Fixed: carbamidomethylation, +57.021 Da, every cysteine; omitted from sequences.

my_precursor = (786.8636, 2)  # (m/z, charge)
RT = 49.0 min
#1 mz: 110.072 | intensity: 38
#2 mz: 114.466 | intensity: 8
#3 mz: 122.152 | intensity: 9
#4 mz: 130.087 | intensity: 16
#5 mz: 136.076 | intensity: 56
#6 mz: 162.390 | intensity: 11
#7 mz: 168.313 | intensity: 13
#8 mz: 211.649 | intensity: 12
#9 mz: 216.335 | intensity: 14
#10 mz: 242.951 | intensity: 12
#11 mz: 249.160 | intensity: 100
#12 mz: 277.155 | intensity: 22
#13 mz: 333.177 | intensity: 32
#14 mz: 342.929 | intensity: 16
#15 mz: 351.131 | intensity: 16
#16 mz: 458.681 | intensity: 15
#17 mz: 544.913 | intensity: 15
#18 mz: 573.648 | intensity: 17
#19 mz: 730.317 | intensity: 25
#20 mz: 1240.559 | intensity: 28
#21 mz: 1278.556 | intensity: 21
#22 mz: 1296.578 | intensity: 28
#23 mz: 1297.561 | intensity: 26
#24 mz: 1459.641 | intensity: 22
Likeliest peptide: IYGDVEERYDGEK
Conf.: strong
Could also be: none
PTMs: none
Molecular formula: C68H101N17O26
Calculated monoisotopic mass: 1571.7104 Da
Intensity explained: 66%
Backbone bonds with an ion: 4 of 12
Assignments:
333.177,y3
1296.578,y11
1459.641,y12
730.317,y12++
277.155,b2
1240.559,b10
1297.561,b11
130.087,y1-NH3
1278.556,y11-H2O
249.160,a2
136.076,immonium Y

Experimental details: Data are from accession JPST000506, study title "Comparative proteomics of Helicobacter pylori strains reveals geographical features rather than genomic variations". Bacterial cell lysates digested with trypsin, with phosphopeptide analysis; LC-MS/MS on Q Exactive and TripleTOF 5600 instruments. Experimental condition: organism: Helicobacter pylori. Proteolysis: trypsin.